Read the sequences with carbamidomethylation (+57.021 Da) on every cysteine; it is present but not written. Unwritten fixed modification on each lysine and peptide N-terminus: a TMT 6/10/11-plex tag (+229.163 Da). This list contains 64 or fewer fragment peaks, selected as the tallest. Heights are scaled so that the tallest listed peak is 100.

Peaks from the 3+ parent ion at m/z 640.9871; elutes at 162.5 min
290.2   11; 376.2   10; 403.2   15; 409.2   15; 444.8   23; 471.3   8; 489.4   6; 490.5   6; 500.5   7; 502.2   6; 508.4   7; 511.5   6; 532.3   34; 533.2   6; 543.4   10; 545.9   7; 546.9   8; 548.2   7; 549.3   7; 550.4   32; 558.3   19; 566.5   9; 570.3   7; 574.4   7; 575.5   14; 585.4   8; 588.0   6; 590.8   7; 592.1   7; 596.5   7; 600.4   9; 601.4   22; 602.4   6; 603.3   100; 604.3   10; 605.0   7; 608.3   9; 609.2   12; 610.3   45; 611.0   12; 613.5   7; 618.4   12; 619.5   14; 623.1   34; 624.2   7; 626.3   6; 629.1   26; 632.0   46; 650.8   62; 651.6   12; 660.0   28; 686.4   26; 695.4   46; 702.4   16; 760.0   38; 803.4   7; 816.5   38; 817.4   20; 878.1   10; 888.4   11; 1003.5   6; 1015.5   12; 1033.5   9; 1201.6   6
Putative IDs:
- QISQMADDTVAELDR, 99%
PTMs: only the fixed ones
Molecular formula: C76[13C]4H134N21[15N]O30S
Theoretical neutral mass: 1919.9461 Da
Mass error: -3.5 ppm
Share of listed intensity explained: 61%
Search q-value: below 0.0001
From protein: Ribosome-recycling factor, mitochondrial (Mrrf, Q5RKI9)
Position in protein: 237-251
Protein's organism: Rattus norvegicus
Precursor neutral mass: 1919.939 Da
Marked peaks: 290.2 is y2 | 403.2 is y3 | 409.2 is b5²⁺ | 444.8 is b6²⁺ | 471.3 is b2 | 502.2 is b7²⁺ | 508.4 is y9-H2O²⁺ | 532.3 is y4 | 533.2 is y4 iso1 | 558.3 is b3 | 601.4 is b9-H2O²⁺ | 603.3 is y5 | 604.3 is y5 iso1 | 610.3 is b9²⁺ | 618.4 is y11²⁺ | 650.8 is b10-H2O²⁺ | 660.0 is b10²⁺ | 686.4 is b4 | 695.4 is b11²⁺ | 702.4 is y6 | 760.0 is b12²⁺ | 803.4 is y7 | 816.5 is b13²⁺ | 888.4 is b6 | 1003.5 is b7 | 1015.5 is y9-H2O | 1033.5 is y9 | 1201.6 is b9-H2O

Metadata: Organism(s): Rattus norvegicus. Protein cleavage by trypsin. Run on Orbitrap Fusion Lumos, fragmented with CID. MS2 resolution: low (0.5 m/z tolerance).